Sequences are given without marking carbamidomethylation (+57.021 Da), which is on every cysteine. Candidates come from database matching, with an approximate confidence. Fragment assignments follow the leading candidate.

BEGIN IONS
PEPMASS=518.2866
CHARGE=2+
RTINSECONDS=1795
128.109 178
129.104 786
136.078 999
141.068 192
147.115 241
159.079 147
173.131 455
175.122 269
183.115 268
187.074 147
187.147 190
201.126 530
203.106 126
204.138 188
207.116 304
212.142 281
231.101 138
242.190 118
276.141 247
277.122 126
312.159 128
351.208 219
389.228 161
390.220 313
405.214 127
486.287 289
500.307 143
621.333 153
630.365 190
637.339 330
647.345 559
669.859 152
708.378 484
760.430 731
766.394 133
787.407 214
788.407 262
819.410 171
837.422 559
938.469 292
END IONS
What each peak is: 760.430 is y6, 647.345 is y5, 486.287 is prec-CH4SO 2+, 212.142 is b2-CH4SO, 175.122 is y1, 276.141 is b2, 389.228 is b3, 405.214 is y3
Top candidate: M[Oxidation]KIEITER
Conf.: very likely, 95%
Calculated monoisotopic mass: 1034.5430 Da; Mass error: +15.1 ppm; Bond coverage: 4 of 7; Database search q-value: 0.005; Residues the ladder does not order: M1-K2, E4-I5, T6-E7

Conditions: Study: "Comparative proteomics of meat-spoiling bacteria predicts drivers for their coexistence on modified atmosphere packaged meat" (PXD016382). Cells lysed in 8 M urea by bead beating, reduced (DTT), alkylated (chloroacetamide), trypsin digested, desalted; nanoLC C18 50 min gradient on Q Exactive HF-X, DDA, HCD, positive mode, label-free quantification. Sample conditions: material: bacterial cells; medium: meat simulation medium; time: exponential growth phase. The proteins underwent trypsin digestion. Setup: Q Exactive HF-X, HCD.